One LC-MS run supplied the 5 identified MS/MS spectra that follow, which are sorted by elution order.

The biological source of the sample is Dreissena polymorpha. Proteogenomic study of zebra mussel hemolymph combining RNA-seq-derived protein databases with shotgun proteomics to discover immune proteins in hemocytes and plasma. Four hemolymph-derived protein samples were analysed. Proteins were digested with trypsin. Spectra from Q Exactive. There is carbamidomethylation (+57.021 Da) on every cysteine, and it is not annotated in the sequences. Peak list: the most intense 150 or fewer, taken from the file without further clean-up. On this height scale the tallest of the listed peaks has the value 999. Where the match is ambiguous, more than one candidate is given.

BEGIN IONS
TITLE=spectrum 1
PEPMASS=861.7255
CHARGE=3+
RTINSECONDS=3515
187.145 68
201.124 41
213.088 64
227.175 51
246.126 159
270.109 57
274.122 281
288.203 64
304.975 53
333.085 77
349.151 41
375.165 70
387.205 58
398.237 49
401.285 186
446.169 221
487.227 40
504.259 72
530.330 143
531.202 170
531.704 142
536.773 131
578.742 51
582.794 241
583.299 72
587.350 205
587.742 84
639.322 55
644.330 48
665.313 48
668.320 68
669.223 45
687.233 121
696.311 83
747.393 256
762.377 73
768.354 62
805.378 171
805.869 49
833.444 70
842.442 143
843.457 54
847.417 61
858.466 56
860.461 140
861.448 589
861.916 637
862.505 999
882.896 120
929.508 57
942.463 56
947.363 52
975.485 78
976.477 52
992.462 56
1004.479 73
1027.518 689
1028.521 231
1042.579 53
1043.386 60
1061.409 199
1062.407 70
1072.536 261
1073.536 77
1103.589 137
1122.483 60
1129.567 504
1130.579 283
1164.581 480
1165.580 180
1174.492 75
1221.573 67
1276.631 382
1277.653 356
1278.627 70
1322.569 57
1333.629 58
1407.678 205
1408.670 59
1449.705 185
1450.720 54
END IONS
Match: EM[Oxidation]HGESPYNIMFGPDICGPGTKK at M+2
Certainty: 98%
Order not shown by the fragments: E1-S6, P7-Y8, D15-I16, P19-K23
Matched peaks: y5 (530.330), y6 (587.350), y7 (747.393), y9 (975.485), y10 (1072.536), y10++ (536.773), y11 (1129.567), y12 (1276.631), y13 (1407.678), b6 (687.233), b8 (947.363), b9 (1061.409), b9++ (531.202), b10 (1174.492), b10++ (587.742), y8-H2O (842.442), b2-CH4SO (213.088), b6-H2O (669.223), b9-H2O (1043.386), b10-H2O++ (578.742), int GPD (270.109), int PYN (375.165), int DICG (446.169), b9++ isotope (531.704), b9 isotope (1062.407), y10 isotope (1073.536), y11 isotope (1130.579), y13 isotope (1408.670)

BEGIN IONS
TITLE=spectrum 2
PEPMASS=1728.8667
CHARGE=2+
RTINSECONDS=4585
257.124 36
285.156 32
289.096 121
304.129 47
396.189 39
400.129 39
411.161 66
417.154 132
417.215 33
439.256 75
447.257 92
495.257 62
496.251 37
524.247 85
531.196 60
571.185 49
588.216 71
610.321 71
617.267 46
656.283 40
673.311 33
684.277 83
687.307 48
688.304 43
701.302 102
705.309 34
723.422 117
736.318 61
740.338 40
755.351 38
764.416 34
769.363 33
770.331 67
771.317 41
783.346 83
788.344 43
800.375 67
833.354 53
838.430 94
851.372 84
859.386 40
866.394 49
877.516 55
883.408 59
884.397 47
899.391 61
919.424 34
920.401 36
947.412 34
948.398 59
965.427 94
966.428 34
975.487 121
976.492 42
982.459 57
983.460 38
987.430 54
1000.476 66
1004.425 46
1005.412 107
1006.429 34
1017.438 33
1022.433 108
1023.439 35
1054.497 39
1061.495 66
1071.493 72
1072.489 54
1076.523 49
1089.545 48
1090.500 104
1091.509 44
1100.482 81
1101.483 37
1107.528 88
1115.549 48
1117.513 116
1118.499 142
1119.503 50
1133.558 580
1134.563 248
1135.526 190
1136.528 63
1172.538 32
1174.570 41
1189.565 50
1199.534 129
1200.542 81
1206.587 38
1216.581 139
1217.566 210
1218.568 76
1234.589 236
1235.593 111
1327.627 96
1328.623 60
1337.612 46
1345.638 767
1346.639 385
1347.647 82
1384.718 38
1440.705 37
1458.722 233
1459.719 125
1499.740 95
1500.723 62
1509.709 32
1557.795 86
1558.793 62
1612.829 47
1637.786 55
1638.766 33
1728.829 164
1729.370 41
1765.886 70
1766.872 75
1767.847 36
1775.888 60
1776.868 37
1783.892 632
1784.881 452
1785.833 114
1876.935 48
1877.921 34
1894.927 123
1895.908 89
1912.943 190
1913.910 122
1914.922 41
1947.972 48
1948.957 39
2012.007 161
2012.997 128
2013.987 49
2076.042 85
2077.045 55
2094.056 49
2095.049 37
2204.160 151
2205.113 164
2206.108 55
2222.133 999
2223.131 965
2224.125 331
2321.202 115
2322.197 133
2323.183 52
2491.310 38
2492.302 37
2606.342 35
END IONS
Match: YASICQQNGLVPIVEPEVLPDGTHDLYTAQK at M+1
Certainty: 99%
Order not shown by the fragments: Y1-Q7, P12-I13, P16-E17, P20-D21, G22-T23, D25-L26, T28-K31
Matched peaks: y4 (447.257), y5 (610.321), y7 (838.430), y8 (975.487), y10 (1133.558), y12 (1345.638), y13 (1458.722), y14 (1557.795), y16 (1783.892), y17 (1912.943), y18 (2012.007), y20 (2222.133), y21 (2321.202), y23 (2491.310), b7 (851.372), b9 (1022.433), b10 (1135.526), b11 (1234.589), y10-H2O (1115.549), y12-H2O (1327.627), y13-H2O (1440.705), y16-H2O (1765.886), y17-H2O (1894.927), y20-NH3 (2205.113), b3-H2O (304.129), b4-H2O (417.215), b6-H2O (705.309), b7-H2O (833.354), b8-H2O (947.412), b8-NH3 (948.398), b9-H2O (1004.425), b9-NH3 (1005.412), b10-H2O (1117.513), b10-NH3 (1118.499), b11-H2O (1216.581), b11-NH3 (1217.566), b19-NH3 (2094.056), a10 (1107.528), a11 (1206.587), int QQ (257.124), int NGL (285.156), int CQ (289.096), int DGTH (411.161), int CQQ (417.154), int PIVE (439.256), int CQQN (531.196), y8 isotope (976.492), b9 isotope (1023.439), b10-NH3 isotope (1119.503), y10 isotope (1134.563), b10 isotope (1136.528), b11-NH3 isotope (1218.568), b11 isotope (1235.593), y12-H2O isotope (1328.623), y12 isotope (1346.639), y12 2nd isotope (1347.647), y13 isotope (1459.719), y14 isotope (1558.793), y16 isotope (1784.881), y18 isotope (2012.997), y18 2nd isotope (2013.987), b19-NH3 isotope (2095.049), y20-NH3 isotope (2206.108), y20 isotope (2223.131), y20 2nd isotope (2224.125), y21 isotope (2322.197), y21 2nd isotope (2323.183), y23 isotope (2492.302)

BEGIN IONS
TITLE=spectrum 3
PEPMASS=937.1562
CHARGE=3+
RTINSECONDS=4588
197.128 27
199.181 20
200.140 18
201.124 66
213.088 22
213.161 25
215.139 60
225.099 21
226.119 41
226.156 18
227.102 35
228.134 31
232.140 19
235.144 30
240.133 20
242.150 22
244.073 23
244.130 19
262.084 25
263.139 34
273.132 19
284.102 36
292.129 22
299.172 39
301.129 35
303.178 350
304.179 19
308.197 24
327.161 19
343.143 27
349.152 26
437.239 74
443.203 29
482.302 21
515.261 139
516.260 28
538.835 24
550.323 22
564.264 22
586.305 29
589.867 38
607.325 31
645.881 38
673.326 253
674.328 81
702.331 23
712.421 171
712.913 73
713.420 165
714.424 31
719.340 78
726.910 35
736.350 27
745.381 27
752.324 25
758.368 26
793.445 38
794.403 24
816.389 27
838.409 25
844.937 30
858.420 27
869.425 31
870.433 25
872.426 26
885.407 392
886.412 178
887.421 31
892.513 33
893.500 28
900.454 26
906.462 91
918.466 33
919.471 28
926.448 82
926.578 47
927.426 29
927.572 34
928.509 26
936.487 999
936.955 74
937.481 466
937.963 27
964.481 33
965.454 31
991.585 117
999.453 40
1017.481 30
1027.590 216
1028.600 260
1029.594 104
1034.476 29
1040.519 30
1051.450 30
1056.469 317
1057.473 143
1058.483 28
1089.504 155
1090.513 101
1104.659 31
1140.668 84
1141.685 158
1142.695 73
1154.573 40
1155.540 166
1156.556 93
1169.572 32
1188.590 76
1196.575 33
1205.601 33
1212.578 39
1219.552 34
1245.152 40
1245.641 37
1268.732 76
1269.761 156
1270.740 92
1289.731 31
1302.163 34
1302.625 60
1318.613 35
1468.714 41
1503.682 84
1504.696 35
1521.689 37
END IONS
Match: SIPPIELKDVVLGQYVGNPDGTPDQR at M+2
Certainty: 90%
Order not shown by the fragments: S1-I2, P3-V10, V11-L12, G13-Q14, P19-D20, G21-T22, P23-D24, Q25-R26
Matched peaks: y2 (303.178), y4 (515.261), y6 (673.326), y8 (885.407), y8++ (443.203), y9 (999.453), y10 (1056.469), y11 (1155.540), y12 (1318.613), y14 (1503.682), y16++ (858.420), b2 (201.124), precursor+++ (936.487), int LGQ (299.172), int IPP (308.197), int GQY (349.152), int PPIE (437.239), int PPIEL (550.323), y2 isotope (304.179), y4 isotope (516.260), y6 isotope (674.328), y8 isotope (886.412), y8 2nd isotope (887.421), y10 isotope (1057.473), y10 2nd isotope (1058.483), y14 isotope (1504.696)

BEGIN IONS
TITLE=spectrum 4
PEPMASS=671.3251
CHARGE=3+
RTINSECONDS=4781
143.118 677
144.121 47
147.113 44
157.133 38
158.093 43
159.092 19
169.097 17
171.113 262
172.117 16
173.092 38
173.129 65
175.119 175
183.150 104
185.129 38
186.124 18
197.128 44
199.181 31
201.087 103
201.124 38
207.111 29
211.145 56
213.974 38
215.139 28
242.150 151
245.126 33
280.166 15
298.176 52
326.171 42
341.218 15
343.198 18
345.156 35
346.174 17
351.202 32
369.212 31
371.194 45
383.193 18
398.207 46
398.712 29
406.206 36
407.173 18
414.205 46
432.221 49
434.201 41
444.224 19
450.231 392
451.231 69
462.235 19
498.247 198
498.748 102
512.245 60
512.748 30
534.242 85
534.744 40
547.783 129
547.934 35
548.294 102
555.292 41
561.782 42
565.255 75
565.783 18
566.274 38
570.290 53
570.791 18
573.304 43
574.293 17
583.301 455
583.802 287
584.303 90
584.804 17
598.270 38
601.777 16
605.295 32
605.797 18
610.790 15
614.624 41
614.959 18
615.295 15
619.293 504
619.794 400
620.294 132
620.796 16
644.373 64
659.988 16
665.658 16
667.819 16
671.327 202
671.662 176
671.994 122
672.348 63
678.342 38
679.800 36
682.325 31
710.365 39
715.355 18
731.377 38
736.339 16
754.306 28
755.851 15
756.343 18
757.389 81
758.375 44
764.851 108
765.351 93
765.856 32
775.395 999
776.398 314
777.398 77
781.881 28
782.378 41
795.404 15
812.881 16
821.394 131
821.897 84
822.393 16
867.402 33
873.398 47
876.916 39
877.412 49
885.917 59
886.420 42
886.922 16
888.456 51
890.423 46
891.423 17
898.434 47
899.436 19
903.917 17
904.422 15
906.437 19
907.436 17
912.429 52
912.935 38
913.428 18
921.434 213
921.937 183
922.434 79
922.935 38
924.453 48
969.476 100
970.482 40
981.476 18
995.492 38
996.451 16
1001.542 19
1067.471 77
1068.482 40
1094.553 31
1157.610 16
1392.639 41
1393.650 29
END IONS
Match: GIAELGIYPAVDPLDSTSR with a calcium ion in place of two protons (+37.947 Da); the site is not settled
Certainty: 90%
Matched peaks: y1 (175.119), y4 (450.231), y5 (565.255), y6 (678.342), y7 (775.395), y11++ (598.270), y12++ (679.800), y13++ (736.339), y14++ (764.851), y15++ (821.394), y16++ (885.917), y17++ (921.434), y17+++ (614.624), b2 (171.113), b3 (242.150), b4 (371.194), y1-NH3 (158.093), y2-NH3 (245.126), y3-NH3 (346.174), y4-H2O (432.221), y7-H2O (757.389), y7-NH3 (758.375), y14-H2O++ (755.851), y14-NH3++ (756.343), y15-NH3++ (812.881), y16-H2O++ (876.916), y17-H2O++ (912.429), a2 (143.118), a4 (343.198), precursor-NH3+++ (665.658), precursor+++ (671.327), int IA-CO (157.133), int PA (169.097), int AE-CO (173.092), int PL-CO (183.150), int IA (185.129), int AE (201.087), int PL (211.145), int PLD (326.171), a2 isotope (144.121), b2 isotope (172.117), y4 isotope (451.231), y17+++ isotope (614.959), y17+++ 2nd isotope (615.295), precursor+++ isotope (671.662), precursor+++ 2nd isotope (671.994), y14++ isotope (765.351), y14++ 2nd isotope (765.856), y7 isotope (776.398), y7 2nd isotope (777.398), y15++ isotope (821.897), y15++ 2nd isotope (822.393), y16-H2O++ isotope (877.412), y16++ isotope (886.420), y16++ 2nd isotope (886.922), y17-H2O++ isotope (912.935), y17++ isotope (921.937), y17++ 2nd isotope (922.434), y17++ 3rd isotope (922.935)

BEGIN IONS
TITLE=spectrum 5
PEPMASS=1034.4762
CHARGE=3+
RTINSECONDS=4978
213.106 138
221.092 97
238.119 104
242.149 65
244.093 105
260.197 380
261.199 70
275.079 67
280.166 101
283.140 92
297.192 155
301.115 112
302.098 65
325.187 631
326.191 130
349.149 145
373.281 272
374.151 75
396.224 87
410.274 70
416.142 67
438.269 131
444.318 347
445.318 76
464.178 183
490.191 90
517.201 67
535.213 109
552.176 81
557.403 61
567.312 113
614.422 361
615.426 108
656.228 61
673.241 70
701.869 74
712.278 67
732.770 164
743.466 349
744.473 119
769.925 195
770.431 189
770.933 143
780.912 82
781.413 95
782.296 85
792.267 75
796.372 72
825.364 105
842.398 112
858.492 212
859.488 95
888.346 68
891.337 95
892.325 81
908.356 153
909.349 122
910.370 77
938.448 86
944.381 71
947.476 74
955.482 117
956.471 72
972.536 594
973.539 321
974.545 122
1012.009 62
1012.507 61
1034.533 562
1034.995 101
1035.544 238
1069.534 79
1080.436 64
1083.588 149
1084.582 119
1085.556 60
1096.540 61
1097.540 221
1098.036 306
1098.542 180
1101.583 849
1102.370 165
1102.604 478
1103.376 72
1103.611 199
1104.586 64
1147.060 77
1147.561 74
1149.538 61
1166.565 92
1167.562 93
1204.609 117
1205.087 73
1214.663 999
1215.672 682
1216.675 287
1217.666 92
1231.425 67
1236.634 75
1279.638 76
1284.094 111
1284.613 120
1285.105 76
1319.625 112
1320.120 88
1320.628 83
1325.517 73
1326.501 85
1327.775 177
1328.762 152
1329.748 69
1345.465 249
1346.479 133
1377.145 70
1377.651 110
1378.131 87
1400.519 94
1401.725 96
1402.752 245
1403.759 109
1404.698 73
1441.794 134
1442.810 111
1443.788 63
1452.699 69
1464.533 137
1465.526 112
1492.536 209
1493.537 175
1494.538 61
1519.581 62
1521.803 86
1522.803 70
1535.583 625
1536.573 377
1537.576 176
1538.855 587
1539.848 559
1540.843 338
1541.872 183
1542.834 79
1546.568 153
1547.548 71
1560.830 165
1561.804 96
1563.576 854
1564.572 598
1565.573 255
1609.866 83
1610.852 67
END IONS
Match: YGQDACNVGDEGGFAPNILENDEGLALLK with a sodium ion in place of a proton (+21.982 Da); the site is not settled
Certainty: 90%
Matched peaks: y2 (260.197), y3 (373.281), y4 (444.318), y5 (557.403), y6 (614.422), y7 (743.466), y8 (858.492), y9 (972.536), y10 (1101.583), y11 (1214.663), y13 (1441.794), y14 (1538.855), y14++ (769.925), y15 (1609.866), y21++ (1097.540), y22++ (1147.060), y24++ (1284.094), y25++ (1319.625), y26++ (1377.145), b2 (221.092), b3 (349.149), b4 (464.178), b5 (535.213), b8 (908.356), b11 (1231.425), b13 (1345.465), b14 (1492.536), b15 (1563.576), y14-NH3 (1521.803), b5-H2O (517.201), b7-NH3 (792.267), b8-NH3 (891.337), b15-NH3 (1546.568), a15 (1535.583), int GLA (242.149), int QD (244.093), int CN (275.079), int APN (283.140), int GQD (301.115), int DEG (302.098), int PNI (325.187), int CNV (374.151), int APNI (396.224), int NDEG (416.142), int PNIL (438.269), int PNILE (567.312), y2 isotope (261.199), int PNI isotope (326.191), y4 isotope (445.318), y6 isotope (615.426), y7 isotope (744.473), y14++ isotope (770.431), y14++ 2nd isotope (770.933), y8 isotope (859.488), y9 isotope (973.539), y9 2nd isotope (974.545), y21++ isotope (1098.036), y21++ 2nd isotope (1098.542), y22++ isotope (1147.561), y11 isotope (1215.672), y11 2nd isotope (1216.675), y25++ isotope (1320.120), y25++ 2nd isotope (1320.628), b13 isotope (1346.479), y26++ isotope (1377.651), y13 isotope (1442.810), b14 isotope (1493.537), b14 2nd isotope (1494.538), y14-NH3 isotope (1522.803), y14 isotope (1539.848), y14 2nd isotope (1540.843), b15 isotope (1564.572), b15 2nd isotope (1565.573)